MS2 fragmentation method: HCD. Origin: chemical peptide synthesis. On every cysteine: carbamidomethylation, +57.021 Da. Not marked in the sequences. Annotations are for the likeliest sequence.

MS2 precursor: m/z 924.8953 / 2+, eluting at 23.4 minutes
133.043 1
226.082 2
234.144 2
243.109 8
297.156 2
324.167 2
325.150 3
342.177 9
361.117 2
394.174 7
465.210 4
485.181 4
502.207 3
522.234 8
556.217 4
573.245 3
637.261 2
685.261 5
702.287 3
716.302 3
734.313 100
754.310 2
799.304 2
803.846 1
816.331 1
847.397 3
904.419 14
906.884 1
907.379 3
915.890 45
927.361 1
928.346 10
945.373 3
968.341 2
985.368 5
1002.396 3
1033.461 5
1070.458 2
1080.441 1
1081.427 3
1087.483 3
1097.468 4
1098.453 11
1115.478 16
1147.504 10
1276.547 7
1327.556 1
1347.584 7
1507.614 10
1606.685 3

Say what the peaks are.
y2 +SK (234.144), y3 +C (394.174), y4 +A (465.210), y5 +G (522.234), y6 +D (637.261), y7 +P (734.313), y8 +I (847.397), y9 +G (904.419), y10 +E (1033.461), y11 +N (1147.504), y12 +E (1276.547), y13 +A (1347.584), y14 +C (1507.614), y14++ (754.310), y15 +V (1606.685), y15++ (803.846), b2 +QN (243.109), b3 +V (342.177), b4 +C (502.207), b5 +A (573.245), b6 +E (702.287), b7 +N (816.331), b8 +E (945.373), b9 +G (1002.396), b10 +I (1115.478), b12 +PD (1327.556), y7-H2O (716.302), b2-NH3 (226.082), b3-H2O (324.167), b3-NH3 (325.150), b4-NH3 (485.181), b5-NH3 (556.217), b6-NH3 (685.261), b7-NH3 (799.304), b8-H2O (927.361), b8-NH3 (928.346), b9-NH3 (985.368), b10-H2O (1097.468), b10-NH3 (1098.453), a10 (1087.483), parent-H2O++ (915.890), internal-CAE (361.117), Imm-C(cam) (133.043)

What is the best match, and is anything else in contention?
QNVCAENEGIPDGACSK
Conf.: 0.99

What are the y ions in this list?
y2, y3, y4, y5, y6, y7, y8, y9, y10, y11, y12, y13, y14 and y15.